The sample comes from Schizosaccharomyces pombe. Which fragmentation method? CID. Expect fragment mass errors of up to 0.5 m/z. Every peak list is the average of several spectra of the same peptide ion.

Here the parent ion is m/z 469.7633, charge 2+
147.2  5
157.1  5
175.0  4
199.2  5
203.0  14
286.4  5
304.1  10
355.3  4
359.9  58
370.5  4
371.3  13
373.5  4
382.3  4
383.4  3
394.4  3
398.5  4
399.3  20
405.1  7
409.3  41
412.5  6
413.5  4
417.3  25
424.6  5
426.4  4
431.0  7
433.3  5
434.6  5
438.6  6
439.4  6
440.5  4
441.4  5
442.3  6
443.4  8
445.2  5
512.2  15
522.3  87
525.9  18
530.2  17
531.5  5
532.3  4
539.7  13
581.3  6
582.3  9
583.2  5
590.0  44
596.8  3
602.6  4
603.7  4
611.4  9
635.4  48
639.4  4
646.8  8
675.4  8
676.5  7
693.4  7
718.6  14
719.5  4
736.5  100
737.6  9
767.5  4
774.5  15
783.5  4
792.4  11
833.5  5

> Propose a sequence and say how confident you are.
SDTLLYVK [almost certain, 99%]

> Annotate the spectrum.
147.2 y1, 175.0 a2, 203.0 b2, 304.1 b3, 359.9 y6-H2O++, 399.3 b4-H2O, 409.3 y3, 417.3 b4, 512.2 b5-H2O, 522.3 y4, 530.2 b5, 635.4 y5, 675.4 b6-H2O, 693.4 b6, 736.5 y6, 737.6 y6 M+1, 774.5 b7-H2O, 792.4 b7, 833.5 y7-H2O

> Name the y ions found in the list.
y1, y3, y4, y5 and y6.